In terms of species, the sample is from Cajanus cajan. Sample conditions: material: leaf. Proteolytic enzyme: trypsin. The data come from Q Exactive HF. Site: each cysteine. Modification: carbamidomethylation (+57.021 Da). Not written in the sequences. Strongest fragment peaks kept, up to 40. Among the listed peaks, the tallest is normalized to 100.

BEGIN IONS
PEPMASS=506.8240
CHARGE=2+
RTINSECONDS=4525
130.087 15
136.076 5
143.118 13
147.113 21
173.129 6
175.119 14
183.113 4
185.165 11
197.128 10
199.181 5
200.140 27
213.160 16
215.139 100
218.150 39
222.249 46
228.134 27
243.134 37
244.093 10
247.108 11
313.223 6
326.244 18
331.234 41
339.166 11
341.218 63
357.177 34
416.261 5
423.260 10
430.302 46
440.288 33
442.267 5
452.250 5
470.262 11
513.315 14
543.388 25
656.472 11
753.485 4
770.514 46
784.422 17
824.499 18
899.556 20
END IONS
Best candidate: LENLIVLAK
Est. probability: 99%
Also possible: none in contention
PTMs: none
Monoisotopic mass: 1011.6328 Da
Precursor mass error: +0.6 ppm
Matched intensity: 80%
Backbone bonds with an ion: 8 of 8
Precursor neutral mass: 1011.633 Da
Fragment ions: [(215.139, "a2"), (341.218, "internal NLI"), (770.514, "y7"), (430.302, "y4"), (331.234, "y3"), (218.150, "y2"), (243.134, "b2"), (357.177, "b3"), (440.288, "internal NLIV"), (200.140, "y2-H2O"), (228.134, "internal NL"), (543.388, "y5"), (147.113, "y1"), (899.556, "y8"), (326.244, "internal LIV"), (213.160, "internal IV"), (130.087, "y1-NH3"), (470.262, "b4"), (656.472, "y6"), (339.166, "b3-H2O"), (185.165, "internal IV-CO"), (244.093, "internal EN"), (313.223, "y3-H2O"), (442.267, "a4"), (452.250, "b4-H2O"), (753.485, "y7-NH3")]